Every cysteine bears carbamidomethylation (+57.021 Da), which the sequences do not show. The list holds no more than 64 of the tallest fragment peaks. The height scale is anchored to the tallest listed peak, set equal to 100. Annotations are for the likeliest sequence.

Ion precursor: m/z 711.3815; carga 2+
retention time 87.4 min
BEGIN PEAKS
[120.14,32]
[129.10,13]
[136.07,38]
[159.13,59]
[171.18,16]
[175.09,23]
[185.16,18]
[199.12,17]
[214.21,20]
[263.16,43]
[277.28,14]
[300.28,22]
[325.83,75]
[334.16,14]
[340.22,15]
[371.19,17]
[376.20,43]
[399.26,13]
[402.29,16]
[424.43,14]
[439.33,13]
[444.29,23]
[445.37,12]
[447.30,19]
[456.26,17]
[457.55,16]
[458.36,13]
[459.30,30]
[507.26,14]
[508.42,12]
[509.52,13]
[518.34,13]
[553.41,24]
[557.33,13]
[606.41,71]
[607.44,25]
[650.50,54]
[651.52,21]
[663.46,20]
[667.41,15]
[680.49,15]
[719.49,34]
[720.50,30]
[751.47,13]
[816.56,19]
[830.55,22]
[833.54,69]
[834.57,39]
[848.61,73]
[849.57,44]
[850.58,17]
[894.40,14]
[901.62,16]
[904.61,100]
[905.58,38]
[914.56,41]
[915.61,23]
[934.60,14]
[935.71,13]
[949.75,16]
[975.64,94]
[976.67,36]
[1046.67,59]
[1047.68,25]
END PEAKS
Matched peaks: y1 +R at 175.09; y4 +GAV at 402.29; y5 +G at 459.30; y6 +F at 606.41; y7 +I at 719.49; y8 +N at 833.54; y9 +A at 904.61; y10 +A at 975.64; y11 +A at 1046.67; b2 +FD at 263.16; b3 +L at 376.20; b4 +A at 447.30; b5 +A at 518.34; b8 +ANI at 816.56; y6 isotope at 607.44; y8 isotope at 834.57; y9 isotope at 905.58; y10 isotope at 976.67; y11 isotope at 1047.68
Rank 1: FDLAAANIFGGAVR
How sure: 99%
Calculated mass: 1420.7463 Da; Precursor error: +1.5 ppm; Protein: B-box zinc finger domain-containing protein (TGME49_242320, A0A125YZK2); Location: 444-457

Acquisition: The biological material was derived from Toxoplasma gondii. Protease used: trypsin. For these measurements the instrument was Orbitrap Eclipse. Fragment tolerance: 0.5 m/z.